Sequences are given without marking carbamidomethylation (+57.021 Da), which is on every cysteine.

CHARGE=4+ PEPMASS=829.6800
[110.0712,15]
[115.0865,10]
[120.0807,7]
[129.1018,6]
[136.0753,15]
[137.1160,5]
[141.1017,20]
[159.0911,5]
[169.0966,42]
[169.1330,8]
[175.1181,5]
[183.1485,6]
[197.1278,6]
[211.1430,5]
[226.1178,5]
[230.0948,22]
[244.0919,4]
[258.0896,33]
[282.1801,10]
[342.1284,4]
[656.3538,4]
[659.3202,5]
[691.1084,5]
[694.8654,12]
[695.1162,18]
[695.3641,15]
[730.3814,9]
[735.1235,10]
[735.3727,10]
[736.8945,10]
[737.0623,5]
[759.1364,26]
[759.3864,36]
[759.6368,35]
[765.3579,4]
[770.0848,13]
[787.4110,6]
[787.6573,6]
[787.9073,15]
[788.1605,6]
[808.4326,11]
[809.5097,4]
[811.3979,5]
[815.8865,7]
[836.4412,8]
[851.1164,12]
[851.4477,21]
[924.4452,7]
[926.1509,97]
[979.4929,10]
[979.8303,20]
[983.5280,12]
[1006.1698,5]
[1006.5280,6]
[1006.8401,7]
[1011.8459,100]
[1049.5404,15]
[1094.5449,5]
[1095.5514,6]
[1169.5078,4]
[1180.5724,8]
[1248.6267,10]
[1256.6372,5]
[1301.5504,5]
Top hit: APLPCPQQDVSRPPQALPCPLRPLPCPPR selected as M+1 (confidence 0.90)
Modified residues: only the fixed ones
Chemical formula: C145H236N44O39S3
Calculated monoisotopic mass: 3313.6998 Da
Explained intensity: 70%
Protein: SUMO-interacting motif-containing protein 1 (SIMC1, Q8NDZ2)
Protein positions: 184-212
Protein's organism: Homo sapiens
Order not fixed by the main ion series: A1-P2, P6-Q7, S11-R12, P13-L17, P18-R22, P23-P28
Assignments: 175.1181 y1, 836.4412 y7, 730.3814 y12^2, 983.5280 y17^2, 737.0623 y19^3, 770.0848 y20^3, 808.4326 y21^3, 851.1164 y22^3, 926.1509 y24^3, 979.4929 y25^3, 1011.8459 y26^3, 759.1364 y26^4, 1049.5404 y27^3, 787.4110 y27^4, 169.0966 b2, 282.1801 b3, 141.1017 a2, 183.1485 int PL-CO, 211.1430 int PL, 226.1178 int PQ, 230.0948 int PC-CO, 244.0919 int QD, 258.0896 int PC, 759.3864 y26^4 M+1, 759.6368 y26^4 M+2, 787.6573 y27^4 M+1, 787.9073 y27^4 M+2, 788.1605 y27^4 M+3, 851.4477 y22^3 M+1, 979.8303 y25^3 M+1

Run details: The sample was prepared from Homo sapiens. Sample conditions: strain: HEK293; material: cells; extract: total proteome; method: SILAC labelling; fraction: 13. Enzyme: trypsin. The method of fragmentation was HCD.